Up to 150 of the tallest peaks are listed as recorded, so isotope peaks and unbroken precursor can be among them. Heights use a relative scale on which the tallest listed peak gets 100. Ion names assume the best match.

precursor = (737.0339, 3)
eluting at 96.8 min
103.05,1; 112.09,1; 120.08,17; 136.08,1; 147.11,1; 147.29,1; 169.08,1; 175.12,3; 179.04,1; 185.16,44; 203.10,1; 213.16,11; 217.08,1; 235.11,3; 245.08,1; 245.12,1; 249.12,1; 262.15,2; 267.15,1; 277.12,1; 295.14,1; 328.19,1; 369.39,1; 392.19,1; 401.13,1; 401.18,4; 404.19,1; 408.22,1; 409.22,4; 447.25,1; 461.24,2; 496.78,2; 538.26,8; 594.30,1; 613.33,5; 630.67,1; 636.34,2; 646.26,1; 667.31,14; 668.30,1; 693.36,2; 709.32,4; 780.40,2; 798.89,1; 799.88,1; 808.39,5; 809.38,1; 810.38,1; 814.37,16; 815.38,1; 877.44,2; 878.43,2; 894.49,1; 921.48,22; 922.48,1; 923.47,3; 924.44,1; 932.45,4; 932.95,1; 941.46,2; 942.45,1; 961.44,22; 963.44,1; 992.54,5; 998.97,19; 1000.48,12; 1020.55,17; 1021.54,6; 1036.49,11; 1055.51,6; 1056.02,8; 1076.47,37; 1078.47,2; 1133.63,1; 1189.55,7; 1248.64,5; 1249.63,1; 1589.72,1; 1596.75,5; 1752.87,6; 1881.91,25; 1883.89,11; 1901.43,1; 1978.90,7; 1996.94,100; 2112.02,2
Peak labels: 175.12 y1 +R; 262.15 y2 +S; 409.22 y3 +F; 538.26 y4 +E; 667.31 y5 +E; 814.37 y6 +F; 961.44 y7 +F; 1076.47 y8 +D; 1189.55 y9 +I; 1596.75 y13; 798.89 y13++; 1752.87 y14 +R; 1881.91 y15 +E; 941.46 y15++; 1996.94 y16 +D; 998.97 y16++; 1055.51 y17++ +I; 213.16 b2 +VI; 328.19 b3 +D; 613.33 b5 +ER; 921.48 b8 +PPN; 461.24 b8++; 1020.55 b9 +V; 1133.63 b10 +I; 245.12 y2-NH3; 392.19 y3-NH3; 932.45 y15-H2O++; 693.36 b6-NH3; 185.16 a2; 217.08 int. DE-CO; 235.11 int. FS; 245.08 int. DE; 249.12 int. FE-CO; 267.15 int. FF-CO; 277.12 int. FE; 295.14 int. FF; 401.18 int. DER; 408.22 int. PPNV; 636.34 int. PPNVID; 112.09 Imm-R-NH3; 120.08 Imm-F; 815.38 y6 13C; 922.48 b8 13C; 932.95 y15-H2O++ 13C; 1056.02 y17++ 13C
Rank 1: VIDERPPNVIDFFEEFSR
Assignment confidence: high
Modifications: none
Matched intensity: 81%
Bonds covered: 15 of 17
Observed mass: 2208.080 Da
Residues the ladder does not order: P6-N8

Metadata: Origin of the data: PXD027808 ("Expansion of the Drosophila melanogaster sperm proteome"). Source organism: Drosophila melanogaster. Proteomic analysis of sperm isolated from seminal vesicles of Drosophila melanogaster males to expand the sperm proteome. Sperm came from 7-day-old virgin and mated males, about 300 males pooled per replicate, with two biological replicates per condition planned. Conditions of this sample: strain: w1118; material: sperm from seminal vesicles; time: 7 days old; medium: cornmeal medium. Protein cleavage by trypsin. Instrument: Q Exactive.